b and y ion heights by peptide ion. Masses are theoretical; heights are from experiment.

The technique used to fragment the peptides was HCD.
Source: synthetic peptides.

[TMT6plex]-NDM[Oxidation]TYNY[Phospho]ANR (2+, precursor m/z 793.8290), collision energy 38
175.119(65) [y1+] 289.162(10) [y2+] 344.213(35) [b1+] 360.199(9) [y3+] 459.240(100) [b2+]
603.229(8) [y4+] 606.275(4) [b3+] 707.323(7) [b4+] 717.272(13) [y5+] 880.335(29) [y6+]
981.383(16) [y7+] 1227.459(4) [b7+]

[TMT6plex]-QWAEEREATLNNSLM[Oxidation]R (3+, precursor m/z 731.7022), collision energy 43
175.119(93) [y1+] 358.229(100) [b1+] 515.269(16) [b6++] 544.308(50) [b2+] 579.791(10) [b7++]
615.345(53) [b3+] 636.313(5) [y5+] 665.833(33) [b9++] 744.388(58) [b4+] 779.397(35) [b11++]
836.418(24) [b12++] 873.430(23) [b5+] 879.934(11) [b13++] 936.476(4) [b14++]

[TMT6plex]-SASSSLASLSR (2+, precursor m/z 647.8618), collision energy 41
175.119(100) [y1+] 262.151(12) [y2+] 317.202(30) [b1+] 375.235(6) [y3+] 388.239(20) [b2+]
462.267(9) [y4+] 475.271(15) [b3+] 533.304(10) [y5+] 562.303(17) [b4+] 646.388(9) [y6+]
649.335(81) [b5+] 733.420(9) [y7+] 762.419(45) [b6+] 820.452(10) [y8+] 833.457(38) [b7+]
907.484(14) [y9+] 920.489(26) [b8+] 978.521(22) [y10+]

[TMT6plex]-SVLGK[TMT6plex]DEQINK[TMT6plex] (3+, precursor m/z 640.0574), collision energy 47
317.202(100) [b1+] 376.276(41) [y1+] 416.271(64) [b2+] 472.321(5) [b5++] 490.319(46) [y2+]
529.355(31) [b3+] 529.834(25) [b6++] 586.376(15) [b4+] 594.355(14) [b7++] 603.403(32) [y3+]
658.385(12) [b8++] 695.409(3) [y8++] 714.927(2) [b9++] 731.461(8) [y4+] 860.504(9) [y5+]
1058.661(6) [b6+] 1187.704(2) [b7+]

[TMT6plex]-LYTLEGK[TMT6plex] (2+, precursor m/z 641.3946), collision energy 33
343.254(100) [b1+] 376.276(26) [y1+] 433.297(59) [y2+] 506.318(38) [b2+] 562.340(32) [y3+]
607.365(23) [b3+] 675.424(18) [y4+] 720.449(11) [b4+] 776.472(22) [y5+] 849.492(16) [b5+]
906.513(3) [b6+] 939.535(32) [y6+]

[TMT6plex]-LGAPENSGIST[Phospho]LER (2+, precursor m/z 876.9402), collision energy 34
175.119(59) [y1+] 304.162(12) [y2+] 343.254(70) [b1+] 400.276(58) [b2+] 417.246(32) [y3+]
471.313(100) [b3+] 697.408(18) [b5+] 811.451(16) [b6+] 898.483(11) [b7+] 955.505(21) [b8+]
1068.589(24) [b9+] 1155.621(18) [b10+]

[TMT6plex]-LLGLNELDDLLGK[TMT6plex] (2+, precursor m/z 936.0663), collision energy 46
343.254(100) [b1+] 376.276(19) [y1+] 433.297(43) [y2+] 456.338(40) [b2+] 513.360(56) [b3+]
546.381(17) [y3+] 626.444(15) [b4+] 659.465(12) [y4+] 740.487(16) [b5+] 774.492(5) [y5+]
869.529(9) [b6+] 889.519(3) [y6+] 982.613(1) [b7+] 1002.603(1) [y7+] 1097.640(3) [b8+]
1212.667(7) [b9+]

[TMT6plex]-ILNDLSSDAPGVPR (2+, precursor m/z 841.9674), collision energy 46
175.119(34) [y1+] 272.172(48) [y2+] 343.254(64) [b1+] 371.240(6) [y3+] 428.262(10) [y4+]
456.338(23) [b2+] 525.314(29) [y5+] 570.381(14) [b3+] 596.352(100) [y6+] 685.408(74) [b4+]
711.378(2) [y7+] 798.492(11) [b5+] 972.556(2) [b7+] 998.527(10) [y10+] 1087.583(16) [b8+]
1113.553(1) [y11+] 1158.620(3) [b9+] 1227.596(1) [y12+] 1340.680(2) [y13+]

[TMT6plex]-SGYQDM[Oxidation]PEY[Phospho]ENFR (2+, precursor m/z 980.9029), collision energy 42
175.119(53) [y1+] 317.202(32) [b1+] 322.187(22) [y2+] 374.224(40) [b2+] 436.230(29) [y3+]
537.287(35) [b3+] 565.273(8) [y4+] 665.346(26) [b4+] 780.373(100) [b5+] 808.303(12) [y5+]
927.408(5) [b6+] 1034.398(18) [y7+]

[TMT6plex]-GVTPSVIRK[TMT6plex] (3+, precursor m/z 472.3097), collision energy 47
287.192(42) [b1+] 376.276(100) [y1+] 386.260(92) [b2+] 487.308(92) [b3+] 671.393(49) [b5+]
770.461(18) [b6+] 928.614(18) [y6+]

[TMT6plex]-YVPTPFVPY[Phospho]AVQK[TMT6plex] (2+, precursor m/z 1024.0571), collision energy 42
376.276(22) [y1+] 393.234(100) [b1+] 492.302(46) [b2+] 504.334(20) [y2+] 507.765(3) [y6++]
589.355(2) [b3+] 603.403(9) [y3+] 674.440(7) [y4+] 690.402(8) [b4+] 1014.522(19) [y6+]
1033.592(3) [b7+] 1113.591(2) [y7+] 1357.712(1) [y9+]

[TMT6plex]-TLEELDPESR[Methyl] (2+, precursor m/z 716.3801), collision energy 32
189.135(7) [y1+] 276.167(26) [y2+] 331.218(8) [b1+] 444.302(5) [b2+] 502.262(100) [y4+]
573.345(6) [b3+] 617.289(1) [y5+] 702.387(9) [b4+] 730.373(2) [y6+] 815.471(4) [b5+]
930.498(56) [b6+] 988.458(2) [y8+] 1101.542(2) [y9+] 1156.594(4) [b8+]

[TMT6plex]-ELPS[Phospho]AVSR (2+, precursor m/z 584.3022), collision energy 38
175.119(100) [y1+] 262.151(15) [y2+] 359.213(73) [b1+] 361.219(5) [y3+] 432.257(11) [y4+]
472.297(59) [b2+] 569.350(3) [b3+]

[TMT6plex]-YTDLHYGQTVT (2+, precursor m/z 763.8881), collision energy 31
110.071(35) [imm. H] 219.134(1) [y2+] 393.234(5) [b1+] 430.229(100) [b5++] 494.281(3) [b2+]
511.761(35) [b6++] 540.272(50) [b7++] 604.301(72) [b8++] 609.308(81) [b3+] 654.825(33) [b9++]
704.359(10) [b10++] 722.392(69) [b4+] 805.384(3) [y7+] 859.451(42) [b5+] 918.468(3) [y8+]
1022.514(10) [b6+] 1079.536(6) [b7+] 1207.594(3) [b8+]